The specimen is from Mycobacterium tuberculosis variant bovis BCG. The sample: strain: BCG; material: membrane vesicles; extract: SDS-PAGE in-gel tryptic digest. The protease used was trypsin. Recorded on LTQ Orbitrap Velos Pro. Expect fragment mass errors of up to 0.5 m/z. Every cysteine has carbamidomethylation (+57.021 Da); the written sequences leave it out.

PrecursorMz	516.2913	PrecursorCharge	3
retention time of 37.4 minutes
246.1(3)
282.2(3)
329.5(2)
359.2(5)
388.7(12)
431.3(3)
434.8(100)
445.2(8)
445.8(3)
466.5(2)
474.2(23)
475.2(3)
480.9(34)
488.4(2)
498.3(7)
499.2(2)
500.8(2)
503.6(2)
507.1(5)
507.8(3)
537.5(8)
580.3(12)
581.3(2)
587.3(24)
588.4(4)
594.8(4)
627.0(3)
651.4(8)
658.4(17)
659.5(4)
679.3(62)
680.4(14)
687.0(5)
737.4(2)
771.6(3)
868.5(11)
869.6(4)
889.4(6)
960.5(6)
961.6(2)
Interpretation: DHLDVVPLALDLAR, very high, 99%
Mods: none
Matched intensity: 89%
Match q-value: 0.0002
Protein: Copper-exporting P-type ATPase (ctpA, P9WPU1)
Location: 672-685
Taxon: Mycobacterium tuberculosis
Precursor neutral mass: 1545.852 Da
Matched peaks: [(246.1, "y(2)"), (359.2, "y(3)"), (388.7, "b(7)^2"), (434.8, "y(8)^2"), (445.2, "b(8)^2"), (474.2, "y(4)"), (480.9, "b(9)^2"), (537.5, "b(10)^2"), (580.3, "b(5)"), (581.3, "b(5)+i"), (587.3, "y(5)"), (588.4, "y(5)+i"), (594.8, "b(11)^2"), (651.4, "b(12)^2"), (658.4, "y(6)"), (659.5, "y(6)+i"), (679.3, "b(6)"), (680.4, "b(6)+i"), (687.0, "b(13)^2"), (771.6, "y(7)"), (868.5, "y(8)"), (869.6, "y(8)+i"), (889.4, "b(8)"), (960.5, "b(9)"), (961.6, "b(9)+i")]